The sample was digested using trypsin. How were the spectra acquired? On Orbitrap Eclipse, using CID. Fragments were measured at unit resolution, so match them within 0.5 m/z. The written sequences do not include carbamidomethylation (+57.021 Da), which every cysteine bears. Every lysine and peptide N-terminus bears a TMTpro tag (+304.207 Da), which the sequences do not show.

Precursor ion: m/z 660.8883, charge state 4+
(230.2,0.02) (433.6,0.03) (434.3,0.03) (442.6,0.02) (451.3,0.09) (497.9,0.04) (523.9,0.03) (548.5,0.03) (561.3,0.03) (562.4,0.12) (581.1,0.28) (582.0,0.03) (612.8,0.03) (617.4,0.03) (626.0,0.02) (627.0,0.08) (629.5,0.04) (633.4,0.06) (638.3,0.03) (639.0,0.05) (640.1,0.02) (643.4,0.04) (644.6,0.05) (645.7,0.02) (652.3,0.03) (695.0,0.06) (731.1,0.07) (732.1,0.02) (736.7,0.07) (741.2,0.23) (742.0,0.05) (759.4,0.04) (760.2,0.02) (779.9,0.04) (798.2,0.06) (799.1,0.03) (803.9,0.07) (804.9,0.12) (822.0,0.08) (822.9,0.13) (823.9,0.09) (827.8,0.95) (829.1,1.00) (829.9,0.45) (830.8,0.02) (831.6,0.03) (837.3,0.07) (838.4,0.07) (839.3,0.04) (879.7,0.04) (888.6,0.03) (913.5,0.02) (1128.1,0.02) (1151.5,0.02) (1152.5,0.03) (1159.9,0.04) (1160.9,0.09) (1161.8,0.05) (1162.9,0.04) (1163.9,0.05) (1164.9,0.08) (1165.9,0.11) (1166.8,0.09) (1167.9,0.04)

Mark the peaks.
451.3: y1 | 562.4: b4++ | 581.1: y4++ | 627.0: b5++ | 695.0: y6++ | 741.2: b7++ | 759.4: y7++ | 1160.9: y4 | 1161.8: y4 iso1

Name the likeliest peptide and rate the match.
EKQEEIDNYKK
Confidence: confident

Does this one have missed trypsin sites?
Cleavage did not occur after K2 and K10; the total is 2.

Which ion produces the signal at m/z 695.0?
That peak, m/z 695.0, is y6++: the last 6 residues (IDNYKK), charge 2+.